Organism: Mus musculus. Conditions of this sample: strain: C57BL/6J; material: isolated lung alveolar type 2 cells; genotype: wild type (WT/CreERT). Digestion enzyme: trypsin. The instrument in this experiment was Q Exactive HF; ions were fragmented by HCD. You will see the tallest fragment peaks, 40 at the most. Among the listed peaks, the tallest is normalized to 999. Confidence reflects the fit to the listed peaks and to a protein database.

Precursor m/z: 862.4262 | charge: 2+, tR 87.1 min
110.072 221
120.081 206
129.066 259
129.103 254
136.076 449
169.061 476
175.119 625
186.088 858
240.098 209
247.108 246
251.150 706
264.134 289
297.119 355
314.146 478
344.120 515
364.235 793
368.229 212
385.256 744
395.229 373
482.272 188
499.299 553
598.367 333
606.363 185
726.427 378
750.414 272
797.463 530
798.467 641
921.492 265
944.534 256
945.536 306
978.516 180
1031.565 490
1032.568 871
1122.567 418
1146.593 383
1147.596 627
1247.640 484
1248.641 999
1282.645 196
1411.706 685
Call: GQQYTDSFAQVNPLR
How sure: confident, 99%
Elemental formula: C75H114N22O25
Backbone bonds with an ion: 12 of 14
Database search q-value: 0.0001
Observed mass: 1722.838 Da
Residues the ladder does not order: G1-Q2, P13-L14
Marked peaks:
120.081 → imm. F
136.076 → imm. Y
169.061 → b2-17
175.119 → y1
186.088 → b2
297.119 → b3-17
314.146 → b3
368.229 → y3-17
385.256 → y3
482.272 → y4-17
499.299 → y4
598.367 → y5
726.427 → y6
797.463 → y7
944.534 → y8
945.536 → y8 isotope
1031.565 → y9
1146.593 → y10
1247.640 → y11